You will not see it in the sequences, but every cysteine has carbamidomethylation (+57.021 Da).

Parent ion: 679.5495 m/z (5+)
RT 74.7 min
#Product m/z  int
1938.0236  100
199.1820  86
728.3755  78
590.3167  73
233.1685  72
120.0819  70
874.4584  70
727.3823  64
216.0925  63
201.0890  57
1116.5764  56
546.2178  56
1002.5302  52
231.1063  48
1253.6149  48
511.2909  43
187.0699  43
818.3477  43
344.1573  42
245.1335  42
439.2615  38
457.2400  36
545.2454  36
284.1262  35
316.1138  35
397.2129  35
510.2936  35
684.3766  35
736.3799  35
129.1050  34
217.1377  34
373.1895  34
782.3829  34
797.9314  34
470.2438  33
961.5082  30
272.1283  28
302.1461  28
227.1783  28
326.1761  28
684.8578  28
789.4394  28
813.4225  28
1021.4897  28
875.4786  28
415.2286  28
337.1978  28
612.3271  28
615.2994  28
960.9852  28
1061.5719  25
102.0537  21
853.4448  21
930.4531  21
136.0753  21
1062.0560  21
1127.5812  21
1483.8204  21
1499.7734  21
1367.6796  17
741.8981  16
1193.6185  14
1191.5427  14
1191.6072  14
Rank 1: LIETAPFGEDAEAISQQILNHNKFHSSIQR
Confidence in the match: uncertain, 60%
Not ruled out: something else, uncertain, 40%
Observed mass: 3392.711 Da
Fragment assignments: 102.0537 = E immonium | 120.0819 = F immonium | 199.1820 = a2 | 227.1783 = b2 | 302.1461 = PFG internal | 439.2615 = b4-18 | 510.2936 = b5-18 | 546.2178 = PFGED internal | 590.3167 = y5 | 727.3823 = y6 | 874.4584 = y7 | 1002.5302 = y8 | 1116.5764 = y9 | 1253.6149 = y10 | 1367.6796 = y11

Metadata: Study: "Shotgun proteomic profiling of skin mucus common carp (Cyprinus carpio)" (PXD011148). In terms of species, the sample is from Cyprinus carpio. Experimental condition: material: skin mucus; treatment: Ichthyophthirius multifiliis exposure by cohabitation; time: 1 day post-exposure; group: exposed 1 day. Protein digestion was performed with trypsin. Measured on TripleTOF 5600.